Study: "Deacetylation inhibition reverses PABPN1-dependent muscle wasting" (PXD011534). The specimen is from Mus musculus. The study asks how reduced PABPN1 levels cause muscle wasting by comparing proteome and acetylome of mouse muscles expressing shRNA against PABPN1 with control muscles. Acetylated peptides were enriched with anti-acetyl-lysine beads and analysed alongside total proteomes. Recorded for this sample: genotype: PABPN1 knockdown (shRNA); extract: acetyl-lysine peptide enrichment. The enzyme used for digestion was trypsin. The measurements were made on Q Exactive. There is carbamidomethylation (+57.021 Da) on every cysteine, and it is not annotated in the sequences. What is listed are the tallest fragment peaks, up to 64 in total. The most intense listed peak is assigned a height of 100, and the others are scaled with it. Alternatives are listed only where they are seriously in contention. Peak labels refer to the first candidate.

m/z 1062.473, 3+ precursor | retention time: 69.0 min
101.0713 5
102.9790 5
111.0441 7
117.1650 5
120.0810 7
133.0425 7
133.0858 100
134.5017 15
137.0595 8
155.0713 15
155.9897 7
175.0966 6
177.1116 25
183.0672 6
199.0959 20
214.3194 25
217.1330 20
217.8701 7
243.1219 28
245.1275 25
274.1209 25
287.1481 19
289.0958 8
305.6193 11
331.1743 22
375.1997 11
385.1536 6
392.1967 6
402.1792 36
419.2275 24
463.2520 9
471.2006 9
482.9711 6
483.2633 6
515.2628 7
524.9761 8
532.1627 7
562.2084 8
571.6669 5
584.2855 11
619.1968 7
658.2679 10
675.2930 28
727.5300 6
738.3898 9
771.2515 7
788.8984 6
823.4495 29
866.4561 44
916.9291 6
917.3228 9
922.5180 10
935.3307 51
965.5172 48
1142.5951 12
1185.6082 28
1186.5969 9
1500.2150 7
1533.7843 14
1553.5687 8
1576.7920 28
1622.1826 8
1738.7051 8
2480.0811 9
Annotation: 738.3898 [y5], 866.4561 [y7 +GA], 965.5172 [y8 +V], 483.2633 [y8(2+)], 1185.6082 [y10 +GY], 1576.7920 [y13 +PFF], 788.8984 [y13(2+)], 274.1209 [b2 +LC], 402.1792 [b3 +Q], 515.2628 [b4 +L], 675.2930 [b5 +C], 385.1536 [b3-NH3], 658.2679 [b5-NH3], 375.1997 [internal VGAF], 392.1967 [internal PFF], 532.1627 [internal PGCGC], 562.2084 [internal CQLC], 619.1968 [internal PGCGCS], 101.0713 [immonium Q], 120.0810 [immonium F], 133.0425 [immonium C(cam)]
Best hit: LCQLCPGCGCSSTQPFFGYVGAFKCLK[+43.0058] (30%) / LCQLCPGCGCSSTQPFFGYVGAFK[+43.0058]CLK (5%) / something unlisted (65%)
Same sequence; the site is what is uncertain.